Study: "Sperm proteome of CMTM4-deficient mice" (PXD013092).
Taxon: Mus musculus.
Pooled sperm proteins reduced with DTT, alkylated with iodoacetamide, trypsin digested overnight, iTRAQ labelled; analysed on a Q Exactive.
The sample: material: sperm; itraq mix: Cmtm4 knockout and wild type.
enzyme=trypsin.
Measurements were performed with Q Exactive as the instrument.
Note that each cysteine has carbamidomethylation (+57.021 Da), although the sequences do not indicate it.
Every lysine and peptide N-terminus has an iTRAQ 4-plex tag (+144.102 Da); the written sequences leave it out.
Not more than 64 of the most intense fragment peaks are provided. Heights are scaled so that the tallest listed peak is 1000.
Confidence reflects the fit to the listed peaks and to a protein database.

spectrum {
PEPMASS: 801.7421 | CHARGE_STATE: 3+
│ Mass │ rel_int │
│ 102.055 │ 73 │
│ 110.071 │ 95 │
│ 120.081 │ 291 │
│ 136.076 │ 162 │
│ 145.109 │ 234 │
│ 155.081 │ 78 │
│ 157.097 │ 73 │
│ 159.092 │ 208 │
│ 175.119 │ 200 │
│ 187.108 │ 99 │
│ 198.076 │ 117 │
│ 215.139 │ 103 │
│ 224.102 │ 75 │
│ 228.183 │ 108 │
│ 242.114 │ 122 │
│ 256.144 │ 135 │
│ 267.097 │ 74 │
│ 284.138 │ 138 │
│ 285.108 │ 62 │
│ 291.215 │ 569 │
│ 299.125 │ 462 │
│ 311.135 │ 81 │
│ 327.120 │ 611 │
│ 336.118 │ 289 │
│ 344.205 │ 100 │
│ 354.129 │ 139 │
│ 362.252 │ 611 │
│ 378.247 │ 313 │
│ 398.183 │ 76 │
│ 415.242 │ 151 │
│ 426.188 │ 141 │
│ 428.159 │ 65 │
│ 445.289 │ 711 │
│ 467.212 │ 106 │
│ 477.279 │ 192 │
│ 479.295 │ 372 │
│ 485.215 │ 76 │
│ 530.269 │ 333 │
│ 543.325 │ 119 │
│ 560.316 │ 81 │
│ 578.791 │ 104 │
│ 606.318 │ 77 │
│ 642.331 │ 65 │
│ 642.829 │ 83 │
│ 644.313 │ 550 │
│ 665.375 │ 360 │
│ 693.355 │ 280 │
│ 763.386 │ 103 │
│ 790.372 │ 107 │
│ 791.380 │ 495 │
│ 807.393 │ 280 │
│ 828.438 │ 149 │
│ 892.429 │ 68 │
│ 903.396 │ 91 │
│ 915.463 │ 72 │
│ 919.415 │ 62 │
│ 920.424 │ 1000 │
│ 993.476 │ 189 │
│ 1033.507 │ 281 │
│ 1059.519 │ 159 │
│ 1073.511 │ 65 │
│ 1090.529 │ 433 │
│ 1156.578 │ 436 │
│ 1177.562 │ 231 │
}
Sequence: AQADNFEILTPGSSYWTSK - 0.99
PTMs: only the fixed ones
Chemical formula: C103[13C]6H163N25[15N]2O34
Monoisotopic mass: 2402.1998 Da
Precursor error: +2.0 ppm
Cleavages seen: 15 of 18
Source protein: long-chain-fatty-acid--CoA ligase (Acsbg3, Q08EE8)
Protein positions: 35-53
Precursor neutral mass: 2402.204 Da
Peak annotations: 291.215 is y1 | 378.247 is y2 | 479.295 is y3 | 665.375 is y4 | 828.438 is y5 | 915.463 is y6 | 1059.519 is y8 | 1156.578 is y9 | 578.791 is y9²⁺ | 344.205 is b2 | 415.242 is b3 | 530.269 is b4 | 644.313 is b5 | 791.380 is b6 | 920.424 is b7 | 1033.507 is b8 | 903.396 is b7-NH3 | 763.386 is a6 | 892.429 is a7 | 155.081 is internal PG | 215.139 is internal LT | 224.102 is internal PGS-H2O | 242.114 is internal PGS | 102.055 is imm E | 120.081 is imm F | 136.076 is imm Y | 159.092 is imm W | 145.109 is cleaved tag